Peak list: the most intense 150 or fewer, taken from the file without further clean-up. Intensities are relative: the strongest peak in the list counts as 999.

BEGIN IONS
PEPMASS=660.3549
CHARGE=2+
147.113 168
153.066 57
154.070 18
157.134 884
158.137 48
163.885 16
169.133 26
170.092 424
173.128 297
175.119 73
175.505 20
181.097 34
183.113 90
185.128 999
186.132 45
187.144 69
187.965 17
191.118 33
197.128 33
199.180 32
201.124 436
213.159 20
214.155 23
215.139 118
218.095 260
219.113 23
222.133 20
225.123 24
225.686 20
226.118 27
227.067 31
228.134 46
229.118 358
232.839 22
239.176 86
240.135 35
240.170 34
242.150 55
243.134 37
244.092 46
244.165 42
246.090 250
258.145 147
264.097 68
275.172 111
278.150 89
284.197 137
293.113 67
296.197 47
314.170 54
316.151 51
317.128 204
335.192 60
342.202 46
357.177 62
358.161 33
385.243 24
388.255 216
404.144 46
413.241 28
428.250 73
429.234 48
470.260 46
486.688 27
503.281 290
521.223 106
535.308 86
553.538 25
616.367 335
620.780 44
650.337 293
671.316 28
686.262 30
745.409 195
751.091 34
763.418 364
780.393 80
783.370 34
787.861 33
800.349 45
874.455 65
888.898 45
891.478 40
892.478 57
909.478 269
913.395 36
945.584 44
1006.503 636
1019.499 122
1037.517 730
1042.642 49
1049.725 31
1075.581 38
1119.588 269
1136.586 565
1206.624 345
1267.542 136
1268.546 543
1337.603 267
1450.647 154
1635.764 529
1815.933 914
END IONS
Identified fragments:
147.113	y1
335.192	y3
535.308	y5
650.337	y6
763.418	y7
891.478	y8
1006.503	y9
1119.588	y10
1206.624	y11
201.124	b2
429.234	b4
745.409	y7-H2O
874.455	y8-NH3
183.113	b2-H2O
296.197	b3-H2O
173.128	a2
316.151	int SLD
357.177	int LDQ
470.260	int LDQI
Call: ISLDQIDSLSTK
Confidence: near certain
Elemental formula: C56H98N14O22; Calculated monoisotopic mass: 1318.6980 Da; Explained intensity: 24%; Backbone bonds with an ion: 9 of 11; Organism: Mus musculus; Order not shown by the fragments: S8-L9, S10-T11

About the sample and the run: The sample analysed here came from Mus musculus. The sample: material: RNA pull-down eluate from differentiated neuronal cell lysate; extract: desthiobiotinylated RNA affinity purification. Digestion of the proteins employed trypsin. The peptides were measured on Q Exactive HF. Where isotope peaks gave a fragment's charge, it was converted to its singly charged m/z.